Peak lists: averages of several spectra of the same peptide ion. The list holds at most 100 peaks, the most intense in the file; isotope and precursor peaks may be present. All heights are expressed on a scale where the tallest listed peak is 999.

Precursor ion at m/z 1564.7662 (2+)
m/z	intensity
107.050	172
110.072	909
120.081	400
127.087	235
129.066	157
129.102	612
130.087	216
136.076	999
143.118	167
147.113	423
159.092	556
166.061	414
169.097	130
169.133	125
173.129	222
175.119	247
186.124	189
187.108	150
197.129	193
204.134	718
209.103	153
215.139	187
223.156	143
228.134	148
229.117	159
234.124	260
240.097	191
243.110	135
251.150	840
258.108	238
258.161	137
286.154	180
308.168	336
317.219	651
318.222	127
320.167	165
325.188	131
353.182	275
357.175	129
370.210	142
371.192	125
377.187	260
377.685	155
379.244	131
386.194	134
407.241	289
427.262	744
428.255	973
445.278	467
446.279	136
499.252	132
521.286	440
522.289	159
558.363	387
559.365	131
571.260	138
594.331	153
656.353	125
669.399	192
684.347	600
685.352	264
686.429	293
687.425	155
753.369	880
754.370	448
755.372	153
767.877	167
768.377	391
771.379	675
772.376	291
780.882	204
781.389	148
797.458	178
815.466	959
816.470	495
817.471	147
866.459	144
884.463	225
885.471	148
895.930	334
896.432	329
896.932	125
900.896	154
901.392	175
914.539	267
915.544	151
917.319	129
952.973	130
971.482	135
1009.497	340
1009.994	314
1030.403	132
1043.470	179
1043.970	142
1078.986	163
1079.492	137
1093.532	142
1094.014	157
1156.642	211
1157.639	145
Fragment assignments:
147.113 y1 +K
204.134 y2 +G
317.219 y3 +L
445.278 y4 +Q
558.363 y5 +I
686.429 y6 +Q
815.466 y7 +E
914.539 y8 +V
1156.642 y11 +GNA
251.150 b2 +IH
308.168 b3 +G
407.241 b4 +V
521.286 b5 +N
684.347 b6 +Y
771.379 b7 +S
884.463 b8 +I
129.102 y1-H2O
130.087 y1-NH3
186.124 y2-H2O
187.108 y2-NH3
427.262 y4-H2O
428.255 y4-NH3
669.399 y6-NH3
797.458 y7-H2O
753.369 b7-H2O
866.459 b8-H2O
223.156 a2
379.244 a4
656.353 a6
209.103 AH internal
229.117 VE internal
240.097 EQ-H2O internal
243.110 GNA internal
258.108 EQ internal
353.182 EQI-H2O internal
357.175 VEQ internal
370.210 QIQ internal
371.192 EQI internal
377.187 VNY internal
499.252 EQIQ internal
110.072 imm(H)
136.076 imm(Y)
318.222 y3 isotope
446.279 y4 isotope
522.289 b5 isotope
559.365 y5 isotope
685.352 b6 isotope
687.425 y6 isotope
754.370 b7-H2O isotope
755.372 b7-H2O 2nd isotope
772.376 b7 isotope
816.470 y7 isotope
817.471 y7 2nd isotope
885.471 b8 isotope
915.544 y8 isotope
1157.639 y11 isotope
Best candidate: IHGVNYSISSACATSAHC(+57.02)IGNAVEQIQLGK (99%)
Modifications: carbamidomethylation on C18
Calculated mass: 3127.5179 Da
Share of listed intensity explained: 68%
From protein: 3-oxoacyl-[acyl-carrier-protein] synthase 1 (fabB, P0A953)
Residues: 152-181
Organism: Escherichia coli
Residues whose order the peaks leave open: I1-H2, S9-I19, G20-A22

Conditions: Sample source (organism): Escherichia coli. Precursors were fragmented using HCD.